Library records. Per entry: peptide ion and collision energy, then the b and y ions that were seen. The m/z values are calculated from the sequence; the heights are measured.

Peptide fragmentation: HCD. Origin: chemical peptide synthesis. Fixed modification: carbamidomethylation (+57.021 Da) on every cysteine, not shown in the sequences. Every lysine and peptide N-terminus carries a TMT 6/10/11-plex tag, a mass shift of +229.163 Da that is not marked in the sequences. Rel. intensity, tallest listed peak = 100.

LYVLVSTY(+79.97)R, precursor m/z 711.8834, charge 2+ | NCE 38
175.119	100	y1
343.254	80	b1
418.149	16	y2
506.318	57	b2
605.386	53	b3
606.228	25	y4
705.297	20	y5
718.470	57	b4
817.539	31	b5
818.381	27	y6
904.570	9	b6
917.449	26	y7
1080.513	41	y8

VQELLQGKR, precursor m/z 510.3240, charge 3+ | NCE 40
175.119	34	y1
295.203	4	y3++
329.239	29	b1
359.232	5	y4++
415.774	5	y5++
457.297	36	b2
472.316	28	y6++
536.837	7	y7++
586.340	100	b3
589.398	6	y3
600.867	36	y8++
699.424	58	b4
717.457	8	y4
812.508	18	b5
830.541	10	y5
940.567	6	b6
943.625	7	y6
997.588	3	b7
1072.668	8	y7
1200.726	13	y8

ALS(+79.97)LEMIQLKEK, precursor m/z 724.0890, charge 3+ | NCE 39
301.207	65	b1
376.276	100	y1
414.291	34	b2
431.792	10	y3++
488.334	15	y4++
505.318	43	y2
552.363	16	y5++
608.905	16	y6++
674.425	18	y7++
738.947	10	y8++
795.489	8	y9++
823.416	6	b5
862.576	16	y3
975.660	12	y4
1103.719	13	y5
1216.803	7	y6

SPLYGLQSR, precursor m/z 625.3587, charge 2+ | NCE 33
175.119	28	y1
262.151	6	y2
317.202	100	b1
390.210	3	y3
467.261	7	y8++
503.294	2	y4
527.339	23	b3
560.315	13	y5
690.402	18	b4
723.378	15	y6
747.424	45	b5
836.462	6	y7
860.508	23	b6
933.515	98	y8
988.567	12	b7
1075.599	7	b8

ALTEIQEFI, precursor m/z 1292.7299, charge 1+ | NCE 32
301.207	32	b1
414.291	38	b2
515.339	30	b3
644.382	100	b4
757.466	40	b5
885.524	26	b6
1014.567	22	b7
1161.635	3	b8

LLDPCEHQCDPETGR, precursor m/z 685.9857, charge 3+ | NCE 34
175.119	6	y1
232.140	3	y2
333.188	15	y3
343.254	9	b1
456.338	8	b2
462.231	1	y4
547.779	11	b7++
550.233	11	y9++
559.283	99	y5
571.365	100	b3
611.808	11	b8++
614.754	1	y10++
668.418	3	b4
674.310	5	y6
691.823	3	b9++
694.770	3	y11++
743.296	27	y12++
749.337	18	b10++
828.449	4	b5
834.341	12	y7
862.385	1	b12++
957.491	12	b6
962.400	10	y8
1094.550	2	b7
1099.458	3	y9
1228.501	1	y10